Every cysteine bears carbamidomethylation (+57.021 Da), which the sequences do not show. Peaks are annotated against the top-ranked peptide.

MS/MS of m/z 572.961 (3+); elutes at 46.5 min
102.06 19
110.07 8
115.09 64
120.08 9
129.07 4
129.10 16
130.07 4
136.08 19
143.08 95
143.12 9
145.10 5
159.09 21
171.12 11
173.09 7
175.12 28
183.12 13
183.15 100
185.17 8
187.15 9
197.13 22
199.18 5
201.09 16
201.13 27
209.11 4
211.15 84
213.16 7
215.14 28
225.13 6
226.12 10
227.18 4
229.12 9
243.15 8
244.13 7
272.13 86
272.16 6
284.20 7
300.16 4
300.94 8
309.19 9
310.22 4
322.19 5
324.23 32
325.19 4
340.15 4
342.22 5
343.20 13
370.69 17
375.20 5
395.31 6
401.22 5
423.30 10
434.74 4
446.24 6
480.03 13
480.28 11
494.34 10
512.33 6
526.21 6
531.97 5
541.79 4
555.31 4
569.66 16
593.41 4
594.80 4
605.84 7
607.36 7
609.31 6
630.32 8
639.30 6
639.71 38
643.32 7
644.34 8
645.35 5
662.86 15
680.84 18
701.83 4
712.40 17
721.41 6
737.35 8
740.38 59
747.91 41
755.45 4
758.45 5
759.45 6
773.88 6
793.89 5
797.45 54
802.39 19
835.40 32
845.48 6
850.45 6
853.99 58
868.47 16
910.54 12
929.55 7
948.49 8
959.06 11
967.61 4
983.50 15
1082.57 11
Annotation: 175.12 y1 +R, 322.19 y2 +F, 721.41 y6, 850.45 y7 +E, 594.80 y10++ +SNH, 630.32 y11++ +A, 680.84 y12++ +T, 773.88 y13++ +W, 802.39 y14++ +G, 171.12 b2 +IG, 143.12 a2, 102.06 immonium E, 110.07 immonium H, 120.08 immonium F, 159.09 immonium W
What it could be:
* IGWTASNHETANLFR - highly likely, 90%
Modifications: none | Molecular formula: C76H113N23O23 | Calculated mass: 1715.8380 Da | Share of listed intensity explained: 11% | Bonds covered: 9 of 14 | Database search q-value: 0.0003 | Species: Carnobacterium maltaromaticum | Order taken from the database: S6-H8, T10-L13
Looks chimeric with: AAEVPIIVAVNKVDKPGANPER (4+), giving 143.08 b2, 272.13 b3, 401.22 y3, 643.32 y6, 740.38 y7, 868.47 y8, 983.50 y9, 1082.57 y10

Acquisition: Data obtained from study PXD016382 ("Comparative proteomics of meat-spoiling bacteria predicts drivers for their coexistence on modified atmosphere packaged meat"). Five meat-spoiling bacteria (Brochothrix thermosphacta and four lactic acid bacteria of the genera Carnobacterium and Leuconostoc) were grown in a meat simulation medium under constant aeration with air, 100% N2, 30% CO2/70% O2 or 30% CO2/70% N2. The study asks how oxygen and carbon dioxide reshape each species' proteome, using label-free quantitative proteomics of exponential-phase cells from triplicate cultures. The protein sample was treated with trypsin for digestion. Instrument and fragmentation method: Q Exactive HF-X, HCD.